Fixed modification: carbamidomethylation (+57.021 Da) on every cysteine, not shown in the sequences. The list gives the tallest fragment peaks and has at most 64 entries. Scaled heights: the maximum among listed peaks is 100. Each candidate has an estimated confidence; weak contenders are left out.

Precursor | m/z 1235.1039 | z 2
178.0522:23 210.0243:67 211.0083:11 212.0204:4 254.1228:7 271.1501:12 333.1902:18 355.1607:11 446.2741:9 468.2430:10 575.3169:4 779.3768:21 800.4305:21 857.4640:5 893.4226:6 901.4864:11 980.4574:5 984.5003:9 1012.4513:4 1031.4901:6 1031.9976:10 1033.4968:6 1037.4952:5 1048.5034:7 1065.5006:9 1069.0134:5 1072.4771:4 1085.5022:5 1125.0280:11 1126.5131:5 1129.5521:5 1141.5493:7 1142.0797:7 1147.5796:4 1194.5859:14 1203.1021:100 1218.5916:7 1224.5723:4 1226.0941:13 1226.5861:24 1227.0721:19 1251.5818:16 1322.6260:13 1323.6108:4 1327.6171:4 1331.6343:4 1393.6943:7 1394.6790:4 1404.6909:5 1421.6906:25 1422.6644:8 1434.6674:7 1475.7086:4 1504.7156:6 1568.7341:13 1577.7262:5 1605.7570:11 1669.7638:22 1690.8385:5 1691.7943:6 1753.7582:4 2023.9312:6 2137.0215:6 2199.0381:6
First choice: NRPPGAADNTAWAVM[Oxidation]TPQELWK
Certainty: high, 99%
Elemental formula: C109H165N31O33S; Calculated monoisotopic mass: 2468.1907 Da; Intensity explained: 61%; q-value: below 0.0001; Observed mass: 2468.193 Da; Order not shown by the fragments: N1-R2, P3-D8, P17-Q18, W21-K22
Fragment ions: 254.1228 b2-NH3+, 271.1501 b2+, 333.1902 y2+, 355.1607 int(PQE), 446.2741 y3+, 468.2430 int(PQEL), 575.3169 y4+, 779.3768 b8+, 800.4305 y6+, 893.4226 b9+, 901.4864 y7+, 1012.4513 b19++, 1031.4901 y8-NH3+, 1048.5034 y8+, 1065.5006 b11+, 1069.0134 b20++, 1129.5521 y9-H2O+, 1147.5796 y9+, 1203.1021 prec-CH4SO++, 1226.0941 prec-H2O++, 1226.5861 prec-NH3++, 1251.5818 b12+, 1322.6260 b13+, 1393.6943 a14+, 1404.6909 y11+, 1421.6906 b14+, 1475.7086 y12+, 1504.7156 b15-CH4SO+, 1568.7341 b15+, 1669.7638 b16+, 1690.8385 y14+, 2023.9312 b19+, 2137.0215 b20+, 2199.0381 y20+

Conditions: Species listed for the study: Homo sapiens and Mus musculus. Protease: trypsin. Instrument = Q Exactive.